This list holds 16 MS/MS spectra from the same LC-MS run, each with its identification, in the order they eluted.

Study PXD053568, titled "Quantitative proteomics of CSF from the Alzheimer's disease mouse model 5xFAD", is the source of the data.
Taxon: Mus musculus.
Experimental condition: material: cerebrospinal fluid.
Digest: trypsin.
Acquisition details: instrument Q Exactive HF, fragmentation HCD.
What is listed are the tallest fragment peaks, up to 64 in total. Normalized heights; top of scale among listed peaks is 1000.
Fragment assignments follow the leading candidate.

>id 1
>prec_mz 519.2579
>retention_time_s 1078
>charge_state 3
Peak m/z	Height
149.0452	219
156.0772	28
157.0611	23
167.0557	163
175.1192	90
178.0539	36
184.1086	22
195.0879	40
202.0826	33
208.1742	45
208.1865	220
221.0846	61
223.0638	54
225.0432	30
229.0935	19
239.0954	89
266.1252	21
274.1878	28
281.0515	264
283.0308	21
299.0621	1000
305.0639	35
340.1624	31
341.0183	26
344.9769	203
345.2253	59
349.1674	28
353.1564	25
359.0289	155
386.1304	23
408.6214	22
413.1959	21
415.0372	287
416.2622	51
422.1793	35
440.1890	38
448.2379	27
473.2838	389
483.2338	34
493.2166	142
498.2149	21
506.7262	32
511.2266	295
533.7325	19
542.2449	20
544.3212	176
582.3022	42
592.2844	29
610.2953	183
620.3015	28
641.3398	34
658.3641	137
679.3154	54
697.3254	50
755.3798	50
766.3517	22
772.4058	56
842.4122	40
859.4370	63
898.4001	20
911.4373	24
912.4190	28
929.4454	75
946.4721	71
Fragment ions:
y1 175.1192
y2 274.1878
y3 345.2253
y4 416.2622
y5 473.2838
y6 544.3212
y7 658.3641
y8 772.4058
y9 859.4370
y10 946.4721
b2 195.0879
b3 266.1252
b4 353.1564
b5 440.1890
b6 511.2266
b7 610.2953
b8 697.3254
b8 2+ 349.1674
b10 898.4001
b11 2+ 506.7262
b12 2+ 542.2449
y7-NH3 641.3398
y8-NH3 755.3798
y9-NH3 842.4122
y10-NH3 929.4454
b5-H2O 422.1793
b6-H2O 493.2166
b7-H2O 592.2844
b8-H2O 679.3154
b8-H2O 2+ 340.1624
b9-H2O 766.3517
b11-NH3 2+ 498.2149
b12-NH3 2+ 533.7325
a6 483.2338
a7 582.3022
SN internal 202.0826
NN internal 229.0935
Top hit: HGASSAVSSNNAGAAVR
Estimated confidence: 0.99
Other contenders: none found
PTMs: none; Formula: C61H102N24O24; Monoisotopic mass: 1554.7499 Da; Mass error: +1.3 ppm; Explained intensity: 45%; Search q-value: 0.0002

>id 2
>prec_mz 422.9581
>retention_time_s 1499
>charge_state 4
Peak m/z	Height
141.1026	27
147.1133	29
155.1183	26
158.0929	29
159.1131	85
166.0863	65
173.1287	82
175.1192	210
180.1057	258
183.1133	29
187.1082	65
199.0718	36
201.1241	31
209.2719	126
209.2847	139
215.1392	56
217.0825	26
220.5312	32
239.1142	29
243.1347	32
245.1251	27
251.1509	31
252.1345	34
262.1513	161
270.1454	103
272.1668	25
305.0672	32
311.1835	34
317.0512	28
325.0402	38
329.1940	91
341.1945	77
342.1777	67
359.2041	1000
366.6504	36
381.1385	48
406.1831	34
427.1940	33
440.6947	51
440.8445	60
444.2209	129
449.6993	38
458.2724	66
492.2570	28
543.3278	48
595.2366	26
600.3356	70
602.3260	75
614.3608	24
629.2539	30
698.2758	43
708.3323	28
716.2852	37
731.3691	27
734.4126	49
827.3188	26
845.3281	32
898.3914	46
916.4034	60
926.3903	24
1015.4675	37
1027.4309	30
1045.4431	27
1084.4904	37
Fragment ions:
y1 175.1192
y2 262.1513
y3 359.2041
y3 2+ 180.1057
y4 458.2724
b2 187.1082
b10 1015.4675
y1-NH3 158.0929
y2-NH3 245.1251
y3-H2O 341.1945
y3-NH3 342.1777
b3-H2O 270.1454
b11-H2O 1084.4904
a2 159.1131
TV-CO internal 173.1287
TV-H2O internal 183.1133
SE-H2O internal 199.0718
TV internal 201.1241
SE internal 217.0825
TH internal 239.1142
TTHS internal 427.1940
Top hit: VSTVTTHSSDSEVPSR
Estimated confidence: 0.90
Other contenders: none found
PTMs: none; Formula: C68H113N21O29; Monoisotopic mass: 1687.8013 Da; Mass error: +1.2 ppm; Explained intensity: 56%; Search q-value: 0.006

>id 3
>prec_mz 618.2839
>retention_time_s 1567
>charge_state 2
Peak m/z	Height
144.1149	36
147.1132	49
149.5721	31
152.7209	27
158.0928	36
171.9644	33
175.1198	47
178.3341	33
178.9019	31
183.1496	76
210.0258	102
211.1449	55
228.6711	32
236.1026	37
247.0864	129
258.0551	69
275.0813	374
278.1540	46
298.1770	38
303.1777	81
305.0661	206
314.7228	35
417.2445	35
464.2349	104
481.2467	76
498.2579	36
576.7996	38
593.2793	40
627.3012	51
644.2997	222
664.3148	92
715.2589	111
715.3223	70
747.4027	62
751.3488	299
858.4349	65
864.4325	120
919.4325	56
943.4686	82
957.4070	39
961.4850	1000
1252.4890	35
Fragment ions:
y1 147.1132
y4 464.2349
y5 593.2793
y6 664.3148
y7 751.3488
y8 864.4325
y9 961.4850
y9 2+ 481.2467
b2 275.0813
y9-H2O 943.4686
b2-NH3 258.0551
a2 247.0864
PL-CO internal 183.1496
PL internal 211.1449
PLS internal 298.1770
PLSAE internal 498.2579
PLSAEE internal 627.3012
Top hit: NC[Carbamidomethyl]PLSAEESTK
Estimated confidence: 0.99
Other contenders: none found
PTMs: carbamidomethylation on C2; Formula: C49H82N14O21S; Monoisotopic mass: 1234.5500 Da; Mass error: +2.7 ppm; Explained intensity: 63%; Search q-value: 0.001

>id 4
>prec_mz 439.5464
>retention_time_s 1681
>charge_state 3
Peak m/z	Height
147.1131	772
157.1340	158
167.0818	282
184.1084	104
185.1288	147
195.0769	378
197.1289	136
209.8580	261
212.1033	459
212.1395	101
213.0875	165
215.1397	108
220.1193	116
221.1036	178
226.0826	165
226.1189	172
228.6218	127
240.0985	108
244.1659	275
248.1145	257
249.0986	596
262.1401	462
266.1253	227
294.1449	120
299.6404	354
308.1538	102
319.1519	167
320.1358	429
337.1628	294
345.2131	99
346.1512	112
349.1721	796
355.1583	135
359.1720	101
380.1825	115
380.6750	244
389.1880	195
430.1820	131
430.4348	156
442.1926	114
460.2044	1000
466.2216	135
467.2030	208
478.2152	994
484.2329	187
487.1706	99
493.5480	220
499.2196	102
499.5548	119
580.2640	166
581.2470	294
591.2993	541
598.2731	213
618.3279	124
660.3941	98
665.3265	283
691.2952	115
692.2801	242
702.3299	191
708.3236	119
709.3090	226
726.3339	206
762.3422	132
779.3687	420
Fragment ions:
y1 147.1131
y2 262.1401
y3 349.1721
y4 478.2152
y5 591.2993
b2 266.1253
b3 337.1628
b4 484.2329
b5 598.2731
b5 2+ 299.6404
b6 726.3339
y4-H2O 460.2044
y6-NH3 702.3299
b2-H2O 248.1145
b2-NH3 249.0986
b3-H2O 319.1519
b3-NH3 320.1358
b4-H2O 466.2216
b4-NH3 467.2030
b5-H2O 580.2640
b5-NH3 581.2470
b6-H2O 708.3236
b6-NH3 709.3090
b6-NH3 2+ 355.1583
Top hit: QHAFNQLESDK
Estimated confidence: 0.99
Other contenders: none found
PTMs: none; Formula: C56H85N17O20; Monoisotopic mass: 1315.6157 Da; Mass error: +1.3 ppm; Explained intensity: 57%; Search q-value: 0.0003

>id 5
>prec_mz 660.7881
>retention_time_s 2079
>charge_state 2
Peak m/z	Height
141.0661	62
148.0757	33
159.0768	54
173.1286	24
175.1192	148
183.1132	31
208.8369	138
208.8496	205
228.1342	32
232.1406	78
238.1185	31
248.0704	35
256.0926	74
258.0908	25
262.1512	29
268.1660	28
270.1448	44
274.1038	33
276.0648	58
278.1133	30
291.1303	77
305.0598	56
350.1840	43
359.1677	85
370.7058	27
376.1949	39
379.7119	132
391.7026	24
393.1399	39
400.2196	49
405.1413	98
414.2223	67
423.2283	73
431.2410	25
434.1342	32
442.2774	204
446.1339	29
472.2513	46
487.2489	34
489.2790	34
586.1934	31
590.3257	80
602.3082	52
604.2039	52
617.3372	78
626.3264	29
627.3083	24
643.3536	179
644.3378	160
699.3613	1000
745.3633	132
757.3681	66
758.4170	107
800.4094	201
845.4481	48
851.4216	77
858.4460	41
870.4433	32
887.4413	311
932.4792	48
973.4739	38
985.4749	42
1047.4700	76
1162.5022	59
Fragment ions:
y1 175.1192
y2 232.1406
y4 442.2774
y5 602.3082
y6 699.3613
y6 2+ 350.1840
y7 800.4094
y8 887.4413
y9 1047.4700
y10 1162.5022
b2 159.0768
b3 274.1038
b4 434.1342
y7-H2O 2+ 391.7026
b2-H2O 141.0661
b3-H2O 256.0926
b6-H2O 604.2039
C[Carbamidomethyl]S internal 248.0704
PC[Carbamidomethyl] internal 258.0908
PLG internal 268.1660
DC[Carbamidomethyl] internal 276.0648
Top hit: GTDC[Carbamidomethyl]STPC[Carbamidomethyl]PLGR
Estimated confidence: 0.99
Other contenders: none found
PTMs: carbamidomethylation on C4 and carbamidomethylation on C8; Formula: C51H85N17O20S2; Monoisotopic mass: 1319.5598 Da; Mass error: +1.4 ppm; Explained intensity: 49%; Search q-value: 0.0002

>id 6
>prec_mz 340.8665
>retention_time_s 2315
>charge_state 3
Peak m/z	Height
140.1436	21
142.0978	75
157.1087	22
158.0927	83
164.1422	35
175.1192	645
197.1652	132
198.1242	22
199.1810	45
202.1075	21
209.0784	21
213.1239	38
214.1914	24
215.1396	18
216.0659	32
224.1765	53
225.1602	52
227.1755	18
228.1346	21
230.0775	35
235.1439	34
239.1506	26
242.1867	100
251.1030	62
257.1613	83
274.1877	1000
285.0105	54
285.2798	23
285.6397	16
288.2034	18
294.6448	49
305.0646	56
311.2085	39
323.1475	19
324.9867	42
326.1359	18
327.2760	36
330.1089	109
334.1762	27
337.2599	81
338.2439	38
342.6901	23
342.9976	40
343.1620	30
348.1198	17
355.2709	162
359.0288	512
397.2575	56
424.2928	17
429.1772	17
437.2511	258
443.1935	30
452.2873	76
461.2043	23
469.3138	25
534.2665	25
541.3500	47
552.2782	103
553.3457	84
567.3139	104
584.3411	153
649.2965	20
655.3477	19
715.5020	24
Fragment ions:
y1 175.1192
y2 274.1877
y3 437.2511
y4 552.2782
b2 242.1867
b3 355.2709
b4 469.3138
b5 584.3411
y1-H2O 157.1087
y1-NH3 158.0927
y2-NH3 257.1613
y4-H2O 534.2665
y5-NH3 649.2965
b2-H2O 224.1765
b2-NH3 225.1602
b3-H2O 337.2599
b3-NH3 338.2439
b4-NH3 452.2873
b5-NH3 567.3139
a2 214.1914
a3 327.2760
LI-CO internal 199.1810
LI internal 227.1755
IN internal 228.1346
ND internal 230.0775
IND internal 343.1620
Top hit: KLINDYVR
Estimated confidence: 0.99
Other contenders: none found
PTMs: none; Formula: C46H77N13O13; Monoisotopic mass: 1019.5764 Da; Mass error: +1.3 ppm; Explained intensity: 63%; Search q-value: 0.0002

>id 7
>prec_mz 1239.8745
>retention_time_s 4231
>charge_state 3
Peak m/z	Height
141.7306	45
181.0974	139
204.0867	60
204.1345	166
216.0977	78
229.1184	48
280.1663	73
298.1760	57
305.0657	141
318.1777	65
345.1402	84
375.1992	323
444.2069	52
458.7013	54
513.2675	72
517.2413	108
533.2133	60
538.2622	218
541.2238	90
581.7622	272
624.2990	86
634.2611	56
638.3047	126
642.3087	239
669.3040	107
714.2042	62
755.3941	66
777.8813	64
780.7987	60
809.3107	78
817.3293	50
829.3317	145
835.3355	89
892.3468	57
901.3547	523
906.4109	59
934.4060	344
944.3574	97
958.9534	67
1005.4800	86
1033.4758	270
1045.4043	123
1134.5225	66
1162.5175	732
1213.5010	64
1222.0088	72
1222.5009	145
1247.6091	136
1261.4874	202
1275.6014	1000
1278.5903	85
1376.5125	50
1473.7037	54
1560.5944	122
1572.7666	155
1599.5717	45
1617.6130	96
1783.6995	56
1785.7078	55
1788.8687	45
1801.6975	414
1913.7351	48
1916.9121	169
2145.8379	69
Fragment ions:
y2 204.1345
y3 318.1777
y4 375.1992
y5 538.2622
y6 669.3040
y7 829.3317
y8 944.3574
y9 1045.4043
y11 1261.4874
y12 1376.5125
y14 1560.5944
y14 2+ 780.7987
y15 1617.6130
y15 2+ 809.3107
y17 1801.6975
y17 2+ 901.3547
y20 2145.8379
y23 2+ 1222.0088
b4 533.2133
b5 634.2611
b8 835.3355
b9 934.4060
b10 1033.4758
b10 2+ 517.2413
b11 1162.5175
b11 2+ 581.7622
b12 1275.6014
b12 2+ 638.3047
b14 1473.7037
b15 1572.7666
b18 1916.9121
b18 2+ 958.9534
y17-H2O 1783.6995
y17-H2O 2+ 892.3468
y18-NH3 1913.7351
y23-NH3 2+ 1213.5010
b8-H2O 817.3293
b9-H2O 2+ 458.7013
b15-H2O 2+ 777.8813
a9 906.4109
a10 1005.4800
a11 1134.5225
a12 1247.6091
SQ internal 216.0977
VE internal 229.1184
PTV-H2O internal 280.1663
PTV internal 298.1760
SQE internal 345.1402
VSQE internal 444.2069
PTVSQ internal 513.2675
PSGPSD internal 541.2238
PTVSQE internal 642.3087
y23 2+ isotope 1222.5009
Top hit: RC[Carbamidomethyl]SETGGSVVELPTVSQEPSGPSDSETDC[Carbamidomethyl]MYGNGK
Estimated confidence: 0.99
Other contenders: none found
PTMs: carbamidomethylation on C2 and carbamidomethylation on C29; Formula: C149H237N43O62S3; Monoisotopic mass: 3716.5876 Da; Mass error: +3.8 ppm; Explained intensity: 91%; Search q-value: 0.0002

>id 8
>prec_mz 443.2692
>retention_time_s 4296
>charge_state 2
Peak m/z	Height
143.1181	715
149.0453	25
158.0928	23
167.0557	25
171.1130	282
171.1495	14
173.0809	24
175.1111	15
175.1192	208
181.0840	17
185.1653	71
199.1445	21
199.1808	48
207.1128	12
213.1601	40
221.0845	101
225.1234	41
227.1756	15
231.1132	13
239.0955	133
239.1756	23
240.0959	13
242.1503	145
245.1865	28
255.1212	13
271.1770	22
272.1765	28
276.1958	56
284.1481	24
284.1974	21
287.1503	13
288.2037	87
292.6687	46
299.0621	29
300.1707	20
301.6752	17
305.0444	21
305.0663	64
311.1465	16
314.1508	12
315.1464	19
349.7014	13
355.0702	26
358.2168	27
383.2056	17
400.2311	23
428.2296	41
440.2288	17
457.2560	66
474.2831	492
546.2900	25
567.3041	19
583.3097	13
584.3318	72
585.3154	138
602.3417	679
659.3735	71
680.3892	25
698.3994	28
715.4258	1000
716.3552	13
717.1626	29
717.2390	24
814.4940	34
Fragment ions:
y1 175.1192
y2 288.2037
y3 474.2831
y4 602.3417
y4 2+ 301.6752
y5 715.4258
y5 2+ 358.2168
y6 814.4940
b2 171.1130
b3 284.1974
y1-NH3 158.0928
y2-NH3 271.1770
y3-NH3 457.2560
y4-H2O 584.3318
y4-NH3 585.3154
y5-NH3 698.3994
y5-NH3 2+ 349.7014
a2 143.1181
VI-CO internal 185.1653
VI internal 213.1601
IQ internal 242.1503
WI-CO internal 272.1765
QW-CO internal 287.1503
WI internal 300.1707
QW internal 315.1464
IQW internal 428.2296
Top hit: AVIQWIR
Estimated confidence: 0.98
Other contenders: none found
PTMs: none; Formula: C42H68N12O9; Monoisotopic mass: 884.5232 Da; Mass error: +0.7 ppm; Explained intensity: 79%; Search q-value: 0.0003

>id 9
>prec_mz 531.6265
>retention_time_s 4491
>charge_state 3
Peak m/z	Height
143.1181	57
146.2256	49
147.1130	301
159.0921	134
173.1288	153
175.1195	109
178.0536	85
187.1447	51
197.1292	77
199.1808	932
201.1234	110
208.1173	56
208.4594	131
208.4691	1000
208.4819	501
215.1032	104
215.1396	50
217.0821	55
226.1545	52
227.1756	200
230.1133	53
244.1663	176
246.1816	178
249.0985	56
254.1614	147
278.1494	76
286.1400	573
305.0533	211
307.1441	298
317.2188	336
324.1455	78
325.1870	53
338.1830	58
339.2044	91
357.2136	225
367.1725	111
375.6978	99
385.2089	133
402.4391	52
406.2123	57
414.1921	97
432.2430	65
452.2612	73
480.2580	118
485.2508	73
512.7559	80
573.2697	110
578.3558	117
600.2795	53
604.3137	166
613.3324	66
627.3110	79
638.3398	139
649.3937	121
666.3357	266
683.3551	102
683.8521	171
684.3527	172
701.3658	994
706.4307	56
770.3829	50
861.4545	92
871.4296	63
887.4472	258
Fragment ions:
y1 147.1130
y2 307.1441
y3 406.2123
y5 604.3137
y6 701.3658
y7 887.4472
y8 2+ 512.7559
y10 2+ 627.3110
y11 2+ 683.8521
b2 227.1756
b6 706.4307
y6-H2O 683.3551
a2 199.1808
TQH internal 367.1725
LTQH internal 480.2580
W immonium 159.0921
y11 2+ isotope 684.3527
Top hit: LILTQHWPPTVC[Carbamidomethyl]K
Estimated confidence: 0.99
Other contenders: none found
PTMs: carbamidomethylation on C12; Formula: C74H117N19O18S; Monoisotopic mass: 1591.8545 Da; Mass error: +2.0 ppm; Explained intensity: 39%; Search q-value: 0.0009

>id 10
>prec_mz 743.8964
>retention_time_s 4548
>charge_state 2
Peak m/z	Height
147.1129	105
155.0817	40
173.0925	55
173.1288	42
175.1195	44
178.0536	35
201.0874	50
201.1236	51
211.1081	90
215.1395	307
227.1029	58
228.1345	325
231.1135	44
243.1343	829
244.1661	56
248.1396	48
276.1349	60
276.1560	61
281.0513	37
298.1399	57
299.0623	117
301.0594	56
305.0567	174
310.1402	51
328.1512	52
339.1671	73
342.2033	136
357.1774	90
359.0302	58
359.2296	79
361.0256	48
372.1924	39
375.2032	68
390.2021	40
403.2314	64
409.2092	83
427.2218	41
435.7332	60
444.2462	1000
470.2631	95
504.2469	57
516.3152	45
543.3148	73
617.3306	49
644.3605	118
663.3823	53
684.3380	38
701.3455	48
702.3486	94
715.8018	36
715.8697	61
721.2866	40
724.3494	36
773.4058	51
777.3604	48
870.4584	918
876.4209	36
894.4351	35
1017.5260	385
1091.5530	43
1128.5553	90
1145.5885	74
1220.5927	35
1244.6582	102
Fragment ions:
y1 147.1129
y2 276.1560
y4 444.2462
y5 543.3148
y6 644.3605
y7 773.4058
y8 870.4584
y8 2+ 435.7332
y9 1017.5260
y10 1145.5885
y11 1244.6582
b2 243.1343
b3 342.2033
b4 470.2631
b5 617.3306
y4-NH3 427.2218
y10-NH3 1128.5553
a2 215.1395
AE-CO internal 173.0925
TV-CO internal 173.1288
AE internal 201.0874
TV internal 201.1236
PE internal 227.1029
VQ internal 228.1345
QF-CO internal 248.1396
QF internal 276.1349
PAE internal 298.1399
PET-H2O internal 310.1402
PET internal 328.1512
EVQ-H2O internal 339.1671
EVQ internal 357.1774
VQF internal 375.2032
EVQF internal 504.2469
Top hit: IEVQFPETVPAEK
Estimated confidence: 0.99
Other contenders: none found
PTMs: none; Formula: C68H107N15O22; Monoisotopic mass: 1485.7715 Da; Mass error: +4.5 ppm; Explained intensity: 76%; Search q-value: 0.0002

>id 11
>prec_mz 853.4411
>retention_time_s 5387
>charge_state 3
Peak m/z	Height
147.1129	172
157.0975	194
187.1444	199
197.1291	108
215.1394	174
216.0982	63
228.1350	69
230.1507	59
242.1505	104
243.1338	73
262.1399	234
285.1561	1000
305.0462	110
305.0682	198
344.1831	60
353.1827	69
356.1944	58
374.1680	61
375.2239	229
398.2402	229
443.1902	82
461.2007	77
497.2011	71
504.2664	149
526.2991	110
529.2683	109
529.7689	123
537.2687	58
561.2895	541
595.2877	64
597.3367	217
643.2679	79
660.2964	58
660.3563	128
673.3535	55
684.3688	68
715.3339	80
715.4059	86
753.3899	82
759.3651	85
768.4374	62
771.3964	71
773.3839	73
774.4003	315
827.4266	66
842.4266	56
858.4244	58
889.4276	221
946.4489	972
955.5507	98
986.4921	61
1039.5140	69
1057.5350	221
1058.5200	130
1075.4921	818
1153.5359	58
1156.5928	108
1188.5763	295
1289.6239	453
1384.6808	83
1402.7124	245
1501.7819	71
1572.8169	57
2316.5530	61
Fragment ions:
y1 147.1129
y2 262.1399
y3 375.2239
y4 504.2664
y5 561.2895
y6 660.3563
y7 774.4003
y8 889.4276
y9 946.4489
y10 1075.4921
y11 1188.5763
y12 1289.6239
y13 1402.7124
y14 1501.7819
y15 1572.8169
b2 157.0975
b3 285.1561
b4 398.2402
b5 526.2991
b6 597.3367
b7 684.3688
b8 771.3964
b10 986.4921
b11 1057.5350
b12 1156.5928
y16-NH3 2+ 842.4266
b8-H2O 753.3899
b11-H2O 1039.5140
LT-CO internal 187.1444
LT-H2O internal 197.1291
LT internal 215.1394
SQ internal 216.0982
VQ internal 228.1350
QI internal 242.1505
LE internal 243.1338
TLE internal 344.1831
QASS internal 374.1680
Top hit: GVQIQASSSQAVLTLEGDNVGELDK
Estimated confidence: 0.99
Other contenders: none found
PTMs: none; Formula: C107H180N30O42; Monoisotopic mass: 2557.2871 Da; Mass error: +5.6 ppm; Explained intensity: 79%; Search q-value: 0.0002

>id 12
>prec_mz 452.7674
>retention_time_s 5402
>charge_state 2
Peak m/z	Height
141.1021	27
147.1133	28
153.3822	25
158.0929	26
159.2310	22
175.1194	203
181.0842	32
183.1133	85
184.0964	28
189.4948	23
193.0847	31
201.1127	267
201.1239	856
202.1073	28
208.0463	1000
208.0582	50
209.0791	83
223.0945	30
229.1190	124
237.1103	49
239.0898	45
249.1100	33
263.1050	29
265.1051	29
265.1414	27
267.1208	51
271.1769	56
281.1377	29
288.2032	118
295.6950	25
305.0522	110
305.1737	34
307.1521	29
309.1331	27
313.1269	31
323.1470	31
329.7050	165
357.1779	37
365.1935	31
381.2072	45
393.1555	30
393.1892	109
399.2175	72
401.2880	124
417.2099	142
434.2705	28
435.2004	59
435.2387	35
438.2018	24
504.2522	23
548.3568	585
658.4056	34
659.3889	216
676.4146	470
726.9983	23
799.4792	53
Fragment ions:
y1 175.1194
y2 288.2032
y3 401.2880
y4 548.3568
y5 676.4146
b2 229.1190
b3 357.1779
y1-NH3 158.0929
y2-NH3 271.1769
y5-NH3 659.3889
a2 201.1239
Top hit: DLQFLLR
Estimated confidence: 0.99
Other contenders: none found
PTMs: none; Formula: C42H69N11O11; Monoisotopic mass: 903.5178 Da; Mass error: +2.7 ppm; Explained intensity: 47%; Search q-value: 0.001

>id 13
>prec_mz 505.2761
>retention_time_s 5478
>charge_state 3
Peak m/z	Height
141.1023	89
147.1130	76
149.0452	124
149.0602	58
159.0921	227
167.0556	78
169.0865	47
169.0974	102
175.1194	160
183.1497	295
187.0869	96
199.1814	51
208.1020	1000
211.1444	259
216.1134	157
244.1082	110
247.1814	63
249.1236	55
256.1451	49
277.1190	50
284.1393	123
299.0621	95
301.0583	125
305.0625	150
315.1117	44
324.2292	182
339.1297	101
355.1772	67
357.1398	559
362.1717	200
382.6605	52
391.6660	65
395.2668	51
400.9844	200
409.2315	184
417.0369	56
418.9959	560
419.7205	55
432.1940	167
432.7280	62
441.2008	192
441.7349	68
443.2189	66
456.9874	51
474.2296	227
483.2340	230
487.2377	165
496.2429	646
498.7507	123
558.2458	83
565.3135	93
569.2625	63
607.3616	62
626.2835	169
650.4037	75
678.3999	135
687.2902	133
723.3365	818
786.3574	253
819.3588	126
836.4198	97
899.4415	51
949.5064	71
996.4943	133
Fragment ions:
y1 175.1194
y3 409.2315
y4 569.2625
y5 626.2835
y6 723.3365
y6 2+ 362.1717
y7 836.4198
y8 949.5064
b2 169.0974
b3 355.1772
b5 565.3135
b6 678.3999
a2 141.1023
a6 650.4037
PGC[Carbamidomethyl] internal 315.1117
PLI internal 324.2292
PWPLI internal 607.3616
W immonium 159.0921
Top hit: APWPLILPGC[Carbamidomethyl]PHR
Estimated confidence: 0.99
Other contenders: none found
PTMs: carbamidomethylation on C10; Formula: C71H108N20O15S; Monoisotopic mass: 1512.8024 Da; Mass error: +2.7 ppm; Explained intensity: 27%; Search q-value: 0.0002

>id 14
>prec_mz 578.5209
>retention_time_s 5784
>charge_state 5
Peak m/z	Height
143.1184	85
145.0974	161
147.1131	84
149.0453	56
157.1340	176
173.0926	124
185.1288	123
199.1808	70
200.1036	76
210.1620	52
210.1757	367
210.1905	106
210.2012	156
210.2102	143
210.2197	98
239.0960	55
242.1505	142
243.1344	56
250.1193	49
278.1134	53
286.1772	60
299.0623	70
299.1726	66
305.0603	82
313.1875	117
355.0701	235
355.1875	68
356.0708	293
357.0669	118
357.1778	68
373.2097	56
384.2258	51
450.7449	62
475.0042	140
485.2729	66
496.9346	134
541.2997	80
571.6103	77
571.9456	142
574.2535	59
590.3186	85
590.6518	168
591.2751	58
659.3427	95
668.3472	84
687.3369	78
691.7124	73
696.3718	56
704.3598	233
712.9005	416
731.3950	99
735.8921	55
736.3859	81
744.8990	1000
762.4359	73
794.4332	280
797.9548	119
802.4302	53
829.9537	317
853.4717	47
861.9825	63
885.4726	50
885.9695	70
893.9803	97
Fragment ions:
y1 147.1131
y5 668.3472
y11 2+ 696.3718
y12 2+ 744.8990
y12 3+ 496.9346
y13 2+ 794.4332
y14 2+ 829.9537
y15 2+ 893.9803
b2 185.1288
b5 541.2997
b6 704.3598
y12-CH4SO 2+ 712.9005
y12-NH3 2+ 736.3859
y13-CH4SO 2+ 762.4359
y14-CH4SO 2+ 797.9548
y15-CH4SO 2+ 861.9825
y15-NH3 2+ 885.4726
b6-NH3 687.3369
a2 157.1340
ITA internal 286.1772
QAV internal 299.1726
ALQ internal 313.1875
LEN internal 357.1778
ALQA internal 384.2258
y15-NH3 2+ isotope 885.9695
Top hit: LALENYITALQAVPPRPHHVFNM[Oxidation]LK
Estimated confidence: 0.90
Other contenders: none found
PTMs: oxidation on M23; Formula: C133H210N36O34S; Monoisotopic mass: 2887.5531 Da; Mass error: +5.2 ppm; Explained intensity: 50%; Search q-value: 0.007

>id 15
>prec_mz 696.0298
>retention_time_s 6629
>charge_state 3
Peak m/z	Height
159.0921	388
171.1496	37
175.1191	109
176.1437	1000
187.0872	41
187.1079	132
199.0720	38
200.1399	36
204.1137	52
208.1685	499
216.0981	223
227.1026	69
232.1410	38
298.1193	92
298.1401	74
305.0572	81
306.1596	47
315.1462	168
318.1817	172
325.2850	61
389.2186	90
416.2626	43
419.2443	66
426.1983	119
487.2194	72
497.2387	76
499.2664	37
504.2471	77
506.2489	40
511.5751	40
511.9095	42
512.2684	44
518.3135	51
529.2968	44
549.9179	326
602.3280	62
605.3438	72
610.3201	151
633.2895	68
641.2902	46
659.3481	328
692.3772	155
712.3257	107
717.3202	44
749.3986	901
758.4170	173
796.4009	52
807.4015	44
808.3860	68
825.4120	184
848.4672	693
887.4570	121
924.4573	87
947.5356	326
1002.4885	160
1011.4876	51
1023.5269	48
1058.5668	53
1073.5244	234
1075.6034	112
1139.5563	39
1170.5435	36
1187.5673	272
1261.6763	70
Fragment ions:
y1 175.1191
y2 306.1596
y3 419.2443
y4 518.3135
y5 605.3438
y6 692.3772
y7 749.3986
y8 848.4672
y9 947.5356
y10 1075.6034
y11 1261.6763
b2 216.0981
b6 641.2902
b7 712.3257
b8 825.4120
b9 1011.4876
b10 1139.5563
y10-NH3 1058.5668
y10-H2O 2+ 529.2968
b2-NH3 199.0720
b8-H2O 807.4015
b8-NH3 808.3860
SV internal 187.1079
PE internal 227.1026
PEA internal 298.1401
WQ internal 315.1462
PEAQ internal 426.1983
PEAQA internal 497.2387
QALW internal 499.2664
PEAQAL internal 610.3201
W immonium 159.0921
Top hit: TNPEAQALWQVVGSSVIMR
Estimated confidence: 0.99
Other contenders: none found
PTMs: none; Formula: C91H148N26O28S; Monoisotopic mass: 2085.0677 Da; Mass error: -0.1 ppm; Explained intensity: 51%; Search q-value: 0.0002

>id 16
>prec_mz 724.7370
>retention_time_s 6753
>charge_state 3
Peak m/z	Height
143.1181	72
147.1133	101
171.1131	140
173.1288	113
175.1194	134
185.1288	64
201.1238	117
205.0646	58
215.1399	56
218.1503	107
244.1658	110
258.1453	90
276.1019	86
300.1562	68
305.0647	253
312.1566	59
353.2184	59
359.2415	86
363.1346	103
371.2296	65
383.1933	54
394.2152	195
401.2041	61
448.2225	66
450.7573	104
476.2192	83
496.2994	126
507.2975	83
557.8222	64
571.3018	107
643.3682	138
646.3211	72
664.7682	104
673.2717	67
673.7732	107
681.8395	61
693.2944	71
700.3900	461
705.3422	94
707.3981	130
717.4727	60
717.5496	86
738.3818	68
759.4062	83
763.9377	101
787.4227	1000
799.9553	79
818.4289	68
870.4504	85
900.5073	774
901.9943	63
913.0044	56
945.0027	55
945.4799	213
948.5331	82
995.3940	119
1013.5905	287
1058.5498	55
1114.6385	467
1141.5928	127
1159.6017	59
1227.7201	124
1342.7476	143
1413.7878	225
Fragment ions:
y1 175.1194
y3 359.2415
y4 496.2994
y5 643.3682
y6 700.3900
y7 787.4227
y7 2+ 394.2152
y8 900.5073
y8 2+ 450.7573
y9 1013.5905
y9 2+ 507.2975
y10 1114.6385
y10 2+ 557.8222
y11 1227.7201
y12 1342.7476
y13 1413.7878
y13 2+ 707.3981
y14 2+ 763.9377
y18 2+ 945.0027
b2 171.1131
b4 371.2296
b7 646.3211
b8 759.4062
b10 945.4799
b11 1058.5498
b12 1159.6017
y18-CH4SO 2+ 913.0044
b4-H2O 353.2184
b12-H2O 1141.5928
a2 143.1181
LS-CO internal 173.1288
AI internal 185.1288
LS internal 201.1238
GM[Oxidation] internal 205.0646
IT internal 215.1399
GLS internal 258.1453
GM[Oxidation]A internal 276.1019
IAD internal 300.1562
SGM[Oxidation]A internal 363.1346
ADIT internal 401.2041
Top hit: LGLSGM[Oxidation]AIADITLLSGFHALR
Estimated confidence: 0.99
Other contenders: none found
PTMs: oxidation on M6; Formula: C97H162N26O28S; Monoisotopic mass: 2171.1773 Da; Mass error: +5.5 ppm; Explained intensity: 75%; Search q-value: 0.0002